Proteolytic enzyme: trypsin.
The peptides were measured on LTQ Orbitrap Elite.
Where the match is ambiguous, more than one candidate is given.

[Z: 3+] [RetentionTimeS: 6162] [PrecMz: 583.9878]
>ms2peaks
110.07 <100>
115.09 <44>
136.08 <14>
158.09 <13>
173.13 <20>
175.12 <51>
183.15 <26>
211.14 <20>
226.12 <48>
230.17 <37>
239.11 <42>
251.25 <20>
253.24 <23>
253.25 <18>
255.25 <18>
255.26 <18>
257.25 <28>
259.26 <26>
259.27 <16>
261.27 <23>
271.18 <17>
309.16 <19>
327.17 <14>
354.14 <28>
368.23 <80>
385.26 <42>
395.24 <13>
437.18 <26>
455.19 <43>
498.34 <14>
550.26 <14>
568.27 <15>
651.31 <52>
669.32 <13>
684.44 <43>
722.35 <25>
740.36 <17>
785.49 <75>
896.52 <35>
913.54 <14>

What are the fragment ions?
{"175.12": "y1 +R", "385.26": "y3 +PL", "498.34": "y4 +L", "684.44": "y6 +VS", "785.49": "y7 +T", "913.54": "y8 +Q", "239.11": "b2 +HT", "354.14": "b3 +D", "455.19": "b4 +T", "568.27": "b5 +L", "669.32": "b6 +T", "740.36": "b7 +A", "158.09": "y1-17", "271.18": "y2-17", "368.23": "y3-17", "896.52": "y8-17", "437.18": "b4-18", "550.26": "b5-18", "651.31": "b6-18", "722.35": "b7-18", "183.15": "internal-LP-28", "211.14": "internal-LP", "226.12": "internal-PQ", "309.16": "internal-PQT-18", "327.17": "internal-PQT", "110.07": "imm. H"}

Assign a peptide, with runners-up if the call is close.
HTDTLTAPQTVSLPLR
Match confidence: 99%

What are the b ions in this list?
b2, b3, b4, b5, b6 and b7.

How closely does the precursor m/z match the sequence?
The theoretical value, m/z 583.9880, yields a relative error of -0.3 ppm.